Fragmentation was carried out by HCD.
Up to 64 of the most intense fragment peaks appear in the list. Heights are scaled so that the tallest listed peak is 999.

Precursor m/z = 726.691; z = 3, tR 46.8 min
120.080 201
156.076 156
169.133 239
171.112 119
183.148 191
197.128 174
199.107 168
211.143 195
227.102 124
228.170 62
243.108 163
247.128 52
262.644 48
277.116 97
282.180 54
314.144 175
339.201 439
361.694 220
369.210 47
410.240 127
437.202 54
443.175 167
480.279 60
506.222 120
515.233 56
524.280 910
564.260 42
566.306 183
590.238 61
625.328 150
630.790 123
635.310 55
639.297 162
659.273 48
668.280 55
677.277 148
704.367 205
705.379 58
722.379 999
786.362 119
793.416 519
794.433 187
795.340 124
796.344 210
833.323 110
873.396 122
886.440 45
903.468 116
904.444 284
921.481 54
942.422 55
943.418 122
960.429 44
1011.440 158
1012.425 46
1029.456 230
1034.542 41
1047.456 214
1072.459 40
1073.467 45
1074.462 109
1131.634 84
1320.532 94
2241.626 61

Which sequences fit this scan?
{"PVPESEFSSSPLQAPTPLASH": "confident, 99%"}

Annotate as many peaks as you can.
mz,ion
722.379,y7
524.280,y5
793.416,y8
339.201,int. PLQ
904.444,y9-NH3
169.133,a2
1029.456,b10-H2O
361.694,y7++
1047.456,b10
704.367,y7-H2O
120.080,Imm-F
211.143,int. PL
183.148,int. PL-CO
566.306,y11++
314.144,y3
197.128,b2
199.107,int. PT
443.175,int. PESE
243.108,y2
639.297,b6
156.076,y1
625.328,y6
677.277,int. PESEFS
410.240,int. PLQA
227.102,int. PE
873.396,b8
786.362,b7
171.112,int. PT-CO
903.468,y9-H2O
277.116,int. EF
480.279,int. PTPLA
942.422,b9-H2O
921.481,y9
282.180,int. PLA
262.644,y5++
369.210,int. PLAS
960.429,b9

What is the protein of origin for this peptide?
Eukaryotic translation initiation factor 4 gamma 1 (EIF4G1, Q04637), residues 334 to 354.

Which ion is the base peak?
The ion at m/z 722.379 is y7, corresponding to the last 7 residues (PTPLASH), charge 1+.

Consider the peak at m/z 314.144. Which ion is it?
The signal at m/z 314.144 corresponds to y3, namely the last 3 residues (ASH), charge 1+.

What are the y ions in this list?
y1, y2, y3, y5, y6, y7, y8, y9 and y11.